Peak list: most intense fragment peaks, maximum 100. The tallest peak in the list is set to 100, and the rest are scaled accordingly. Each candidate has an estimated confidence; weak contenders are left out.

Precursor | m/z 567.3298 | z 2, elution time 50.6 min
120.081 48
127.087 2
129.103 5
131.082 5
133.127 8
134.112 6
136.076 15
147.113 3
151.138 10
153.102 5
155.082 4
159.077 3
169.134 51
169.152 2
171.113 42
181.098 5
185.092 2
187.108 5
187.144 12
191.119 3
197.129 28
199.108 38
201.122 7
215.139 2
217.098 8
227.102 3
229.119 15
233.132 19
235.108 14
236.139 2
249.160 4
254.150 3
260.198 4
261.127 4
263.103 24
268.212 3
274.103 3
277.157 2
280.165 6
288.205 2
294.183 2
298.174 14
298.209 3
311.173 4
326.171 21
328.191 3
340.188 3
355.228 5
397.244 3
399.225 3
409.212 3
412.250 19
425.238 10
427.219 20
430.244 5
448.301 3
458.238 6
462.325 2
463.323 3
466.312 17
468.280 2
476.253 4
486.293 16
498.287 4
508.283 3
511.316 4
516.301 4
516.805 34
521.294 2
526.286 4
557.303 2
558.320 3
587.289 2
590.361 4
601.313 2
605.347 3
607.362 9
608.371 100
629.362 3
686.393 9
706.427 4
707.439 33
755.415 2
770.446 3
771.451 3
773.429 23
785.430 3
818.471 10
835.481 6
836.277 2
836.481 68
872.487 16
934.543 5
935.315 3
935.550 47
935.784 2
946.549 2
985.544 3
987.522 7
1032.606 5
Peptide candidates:
  TPVEVPVGGFK(+4.03) (0.99)
Monoisotopic mass: 1132.6430 Da; Precursor mass error: +1.8 ppm; Matched intensity: 66%; Backbone bonds with an ion: 10 of 10; Source protein: Plectin (PLEC, Q15149); Neutral mass: 1132.645 Da; Order taken from the database: none
Fragment assignments:
- 120.081: imm F
- 133.127: y1-H2O
- 134.112: y1-NH3
- 151.138: y1
- 169.134: internal-PV-CO
- 171.113: a2
- 181.098: b2-H2O
- 197.129: internal-PV
- 199.108: b2
- 201.122: internal-VE-CO
- 229.119: internal-VE
- 254.150: internal-PVG
- 280.165: b3-H2O
- 298.174: b3
- 298.209: y2
- 311.173: internal-PVGG
- 326.171: internal-PVE
- 355.228: y3
- 399.225: a4
- 409.212: b4-H2O
- 412.250: y4
- 425.238: internal-PVEV
- 427.219: b4
- 458.238: internal-PVGGF
- 468.280: y9++
- 511.316: y5
- 516.805: y10++
- 526.286: b5
- 558.320: precursor-H2O++
- 608.371: y6
- 707.439: y7
- 818.471: y8-H2O
- 836.481: y8
- 935.550: y9
- 1032.606: y10

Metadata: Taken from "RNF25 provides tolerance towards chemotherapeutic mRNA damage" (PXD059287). This one is from Homo sapiens. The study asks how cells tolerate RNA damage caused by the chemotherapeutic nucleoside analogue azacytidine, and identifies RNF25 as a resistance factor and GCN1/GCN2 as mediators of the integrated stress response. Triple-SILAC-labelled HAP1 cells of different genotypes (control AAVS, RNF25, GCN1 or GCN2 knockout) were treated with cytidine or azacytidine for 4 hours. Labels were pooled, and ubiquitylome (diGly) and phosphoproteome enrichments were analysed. Experimental condition: strain: HAP1; material: cells; dose: 5 µM; time: 4 hours; extract: diGly (ubiquitin remnant) peptide enrichment. The peptides result from digestion with trypsin. For these measurements the instrument was Q Exactive Plus and fragmentation was done by HCD.